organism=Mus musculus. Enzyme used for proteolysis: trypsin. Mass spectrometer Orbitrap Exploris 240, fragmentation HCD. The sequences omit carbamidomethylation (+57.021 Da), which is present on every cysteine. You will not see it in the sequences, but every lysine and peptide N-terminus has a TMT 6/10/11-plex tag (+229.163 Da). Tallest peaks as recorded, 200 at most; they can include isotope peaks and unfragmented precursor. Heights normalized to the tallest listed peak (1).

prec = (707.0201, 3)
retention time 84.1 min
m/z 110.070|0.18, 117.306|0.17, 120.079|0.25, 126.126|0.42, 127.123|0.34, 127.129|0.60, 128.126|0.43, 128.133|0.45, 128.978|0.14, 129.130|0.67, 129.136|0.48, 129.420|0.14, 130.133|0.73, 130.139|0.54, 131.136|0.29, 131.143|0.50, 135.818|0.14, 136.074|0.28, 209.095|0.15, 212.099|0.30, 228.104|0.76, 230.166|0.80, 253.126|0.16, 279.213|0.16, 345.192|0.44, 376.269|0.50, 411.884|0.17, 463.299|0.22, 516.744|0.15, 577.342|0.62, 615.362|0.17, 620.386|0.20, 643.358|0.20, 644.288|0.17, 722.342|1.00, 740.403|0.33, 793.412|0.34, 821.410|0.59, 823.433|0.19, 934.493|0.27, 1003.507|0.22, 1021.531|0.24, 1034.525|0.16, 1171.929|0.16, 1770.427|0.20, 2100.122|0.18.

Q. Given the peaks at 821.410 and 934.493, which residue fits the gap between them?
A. Difference 113.083, in line with leucine or isoleucine (L/I) (residue mass 113.084).

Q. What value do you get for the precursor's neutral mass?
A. 2118.038 Da, the result of (m/z minus 1.00728) times 3.

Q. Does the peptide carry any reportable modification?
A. Yes. Modification(s): deamidation on N1 and oxidation on M10.

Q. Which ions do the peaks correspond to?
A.
* 376.269 = y1+ +K
* 463.299 = y2+ +S
* 577.342 = y3+ +N
* 740.403 = y4+ +Y
* 345.192 = b1+ +N[Deamidated]
* 722.342 = b4+ +FTE
* 821.410 = b5+ +V
* 934.493 = b6+ +L
* 1021.531 = b7+ +S
* 823.433 = y5-CH4SO+
* 1034.525 = y7-CH4SO+
* 1003.507 = b7-H2O+
* 793.412 = a5+
* 212.099 = int. PN
* 120.079 = imm. F
* 136.074 = imm. Y
* 230.166 = tag ion
* 126.126 = reporter ion
* 127.123 = reporter ion
* 127.129 = reporter ion
* 128.126 = reporter ion
* 128.133 = reporter ion
* 129.130 = reporter ion
* 129.136 = reporter ion
* 130.133 = reporter ion
* 130.139 = reporter ion
* 131.136 = reporter ion
* 131.143 = reporter ion

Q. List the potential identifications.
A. N[Deamidated]FTEVLSPNM[Oxidation]YNSK
Assignment confidence: very likely
Next best: none in contention

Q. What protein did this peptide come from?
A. Threonine--tRNA ligase 2, cytoplasmic (Tars3, Q8BLY2), residues 435 to 448.